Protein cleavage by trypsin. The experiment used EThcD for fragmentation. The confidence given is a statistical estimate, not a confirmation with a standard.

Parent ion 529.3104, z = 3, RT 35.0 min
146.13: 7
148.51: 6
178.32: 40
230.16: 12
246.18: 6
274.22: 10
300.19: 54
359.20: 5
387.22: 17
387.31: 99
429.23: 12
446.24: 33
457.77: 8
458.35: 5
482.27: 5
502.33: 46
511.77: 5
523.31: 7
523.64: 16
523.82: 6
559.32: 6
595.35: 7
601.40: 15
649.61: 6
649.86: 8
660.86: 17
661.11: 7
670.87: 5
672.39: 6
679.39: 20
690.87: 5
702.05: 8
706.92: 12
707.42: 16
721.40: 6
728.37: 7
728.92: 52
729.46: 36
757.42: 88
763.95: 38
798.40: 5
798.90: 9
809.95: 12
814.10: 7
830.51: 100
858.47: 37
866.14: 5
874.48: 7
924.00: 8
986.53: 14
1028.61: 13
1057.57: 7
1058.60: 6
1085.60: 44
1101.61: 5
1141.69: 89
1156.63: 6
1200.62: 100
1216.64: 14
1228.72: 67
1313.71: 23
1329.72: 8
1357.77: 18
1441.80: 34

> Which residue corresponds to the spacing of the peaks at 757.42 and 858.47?
The gap comes to 101.05. The residue that fits is threonine (T), residue mass 101.05.

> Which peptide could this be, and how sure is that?
#1 KKIDVQTTPLSEVK - 99%

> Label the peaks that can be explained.
146.13	c1+
230.16	z2+
246.18	y2+
274.22	c2+
359.20	z3+
387.22	y7++
387.31	c3+
429.23	y8-NH3++
446.24	z4+
457.77	b8++
502.33	c4+
523.31	precursor-H2O+++
523.64	precursor-NH3+++
559.32	z5+
601.40	c5+
670.87	b12++
672.39	y6+
679.39	c12++
721.40	z13++
728.92	c13++
729.46	c6+
757.42	z7+
830.51	c7+
858.47	z8+
874.48	y8+
986.53	z9+
1028.61	c9+
1085.60	z10+
1101.61	y10+
1141.69	c10+
1200.62	z11+
1216.64	y11+
1228.72	c11+
1313.71	z12+
1329.72	y12+
1357.77	c12+
1441.80	z13+

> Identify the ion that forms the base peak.
The identity of the m/z 1200.62 peak is z11+: the last 11 residues (DVQTTPLSEVK), charge 1+.

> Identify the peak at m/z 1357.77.
m/z 1357.77 is identified as c12+, representing the first 12 residues (KKIDVQTTPLSE), charge 1+.